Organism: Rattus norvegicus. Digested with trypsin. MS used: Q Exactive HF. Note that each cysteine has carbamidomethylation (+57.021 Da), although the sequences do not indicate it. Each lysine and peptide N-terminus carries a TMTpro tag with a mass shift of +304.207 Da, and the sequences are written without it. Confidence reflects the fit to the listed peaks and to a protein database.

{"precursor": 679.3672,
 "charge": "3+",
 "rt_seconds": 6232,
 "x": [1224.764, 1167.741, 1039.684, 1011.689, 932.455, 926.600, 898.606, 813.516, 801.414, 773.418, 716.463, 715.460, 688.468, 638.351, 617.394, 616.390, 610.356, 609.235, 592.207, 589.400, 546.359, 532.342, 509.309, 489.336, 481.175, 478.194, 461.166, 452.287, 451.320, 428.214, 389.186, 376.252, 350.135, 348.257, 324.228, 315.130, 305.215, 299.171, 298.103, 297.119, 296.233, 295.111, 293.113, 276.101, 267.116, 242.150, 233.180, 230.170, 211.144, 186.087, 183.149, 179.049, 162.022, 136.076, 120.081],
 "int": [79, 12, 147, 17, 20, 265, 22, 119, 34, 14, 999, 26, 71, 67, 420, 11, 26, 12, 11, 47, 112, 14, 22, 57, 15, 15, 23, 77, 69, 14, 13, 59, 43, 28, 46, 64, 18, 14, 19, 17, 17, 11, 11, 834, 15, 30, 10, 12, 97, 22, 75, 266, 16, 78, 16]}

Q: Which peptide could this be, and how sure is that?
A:
* AIGAVPLIQGEYMIPC - almost certain

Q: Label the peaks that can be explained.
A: 716.463 -> b5, 276.101 -> y2, 617.394 -> b4, 179.049 -> y1, 926.600 -> b7, 1039.684 -> b8, 813.516 -> b6, 546.359 -> b3, 211.144 -> internal-PL, 1224.764 -> b10, 136.076 -> Y immonium, 452.287 -> internal-PLIQ, 183.149 -> internal-PL-28, 688.468 -> a5, 638.351 -> internal-PLIQGE, 315.130 -> internal-QGE, 376.252 -> b1, 489.336 -> b2, 589.400 -> a4, 324.228 -> internal-PLI, 350.135 -> internal-GEY, 242.150 -> internal-IQ, 348.257 -> a1, 186.087 -> internal-QG, 509.309 -> internal-PLIQG, 898.606 -> a7, 305.215 -> whole tag, 297.119 -> internal-QGE-18, 1011.689 -> a8, 478.194 -> internal-QGEY, 267.116 -> internal-YM-28, 481.175 -> internal-GEYM, 299.171 -> internal-IQG, 428.214 -> internal-IQGE, 389.186 -> y3, 1167.741 -> b9, 295.111 -> internal-YM, 293.113 -> internal-EY

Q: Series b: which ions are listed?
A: b1, b2, b3, b4, b5, b6, b7, b8, b9 and b10.

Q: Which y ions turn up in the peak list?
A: y1, y2 and y3.